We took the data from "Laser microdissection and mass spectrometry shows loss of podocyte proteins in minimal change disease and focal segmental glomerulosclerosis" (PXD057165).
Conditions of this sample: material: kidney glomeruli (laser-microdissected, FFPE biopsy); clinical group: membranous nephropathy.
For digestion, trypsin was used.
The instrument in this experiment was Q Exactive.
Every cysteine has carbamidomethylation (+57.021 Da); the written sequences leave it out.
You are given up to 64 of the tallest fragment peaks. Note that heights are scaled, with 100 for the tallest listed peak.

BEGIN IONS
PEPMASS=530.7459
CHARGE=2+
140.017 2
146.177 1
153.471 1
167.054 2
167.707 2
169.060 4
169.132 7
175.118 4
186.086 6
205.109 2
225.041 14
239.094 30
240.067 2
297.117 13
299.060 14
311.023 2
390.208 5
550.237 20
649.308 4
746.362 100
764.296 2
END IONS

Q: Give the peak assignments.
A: 175.118 = y1; 390.208 = y3; 550.237 = y4; 649.308 = y5; 746.362 = y6; 169.060 = b2-18; 297.117 = b3-18; 186.086 = int. GQ

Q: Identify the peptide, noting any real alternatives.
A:
#1 EGQPVCSQR (99%)

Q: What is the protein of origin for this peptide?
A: Integrin beta-3 (ITGB3, P05106), residues 516 to 524.

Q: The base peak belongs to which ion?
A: mz=746.362; ion=y6; description=the last 6 residues (PVCSQR), charge 1+

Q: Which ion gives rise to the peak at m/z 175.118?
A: That's y1 at m/z 175.118, in other words the last residue (R), charge 1+.

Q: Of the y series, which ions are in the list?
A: y1, y3, y4, y5 and y6.